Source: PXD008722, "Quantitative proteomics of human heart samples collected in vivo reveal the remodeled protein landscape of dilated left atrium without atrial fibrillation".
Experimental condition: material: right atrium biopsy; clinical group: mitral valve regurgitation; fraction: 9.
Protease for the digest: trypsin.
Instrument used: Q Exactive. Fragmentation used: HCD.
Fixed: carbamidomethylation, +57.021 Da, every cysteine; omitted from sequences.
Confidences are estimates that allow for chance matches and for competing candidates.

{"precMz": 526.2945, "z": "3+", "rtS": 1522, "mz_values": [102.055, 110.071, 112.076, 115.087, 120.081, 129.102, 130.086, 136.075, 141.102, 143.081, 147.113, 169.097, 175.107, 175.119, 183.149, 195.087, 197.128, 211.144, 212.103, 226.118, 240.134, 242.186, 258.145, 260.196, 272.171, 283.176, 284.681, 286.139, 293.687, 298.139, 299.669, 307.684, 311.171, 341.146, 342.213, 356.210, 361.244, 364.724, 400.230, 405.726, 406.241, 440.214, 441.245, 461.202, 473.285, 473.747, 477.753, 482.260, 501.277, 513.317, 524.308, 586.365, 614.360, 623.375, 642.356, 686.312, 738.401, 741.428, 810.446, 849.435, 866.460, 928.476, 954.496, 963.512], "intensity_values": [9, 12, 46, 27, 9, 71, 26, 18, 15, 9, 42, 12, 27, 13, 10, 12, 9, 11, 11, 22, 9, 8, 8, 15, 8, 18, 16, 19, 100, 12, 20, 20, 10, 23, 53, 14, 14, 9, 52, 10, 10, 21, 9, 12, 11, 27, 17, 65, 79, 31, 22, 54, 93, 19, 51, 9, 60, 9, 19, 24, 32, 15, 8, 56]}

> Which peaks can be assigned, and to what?
ion	m/z
y1 +K	147.113
y2 +I	260.196
y3 +T	361.244
y4 +Y	524.308
y5 +V	623.375
y6 +D	738.401
y7 +Q	866.460
y8 +P	963.512
y8^2+	482.260
b4	501.277
b5 +L	614.360
b5^2+	307.684
b6^2+ +P	356.210
b8 +QD	954.496
b8^2+	477.753
y1-18	129.102
y1-17	130.086
y2-18	242.186
y7-17	849.435
y8-17^2+	473.747
a4	473.285
a5	586.365
int LP-28	183.149
int LP	211.144
int PQ	226.118
int PQD	341.146
int PQDV	440.214
imm. E	102.055
imm. Y	136.075

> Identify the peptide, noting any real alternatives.
RKSELPQDVYTIK (0.99)

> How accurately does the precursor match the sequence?
The error is -0.2 ppm, given a calculated m/z of 526.2946.

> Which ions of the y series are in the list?
y1, y2, y3, y4, y5, y6, y7 and y8.

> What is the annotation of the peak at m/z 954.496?
m/z 954.496 = b8; the first 8 residues (RKSELPQD), charge 1+.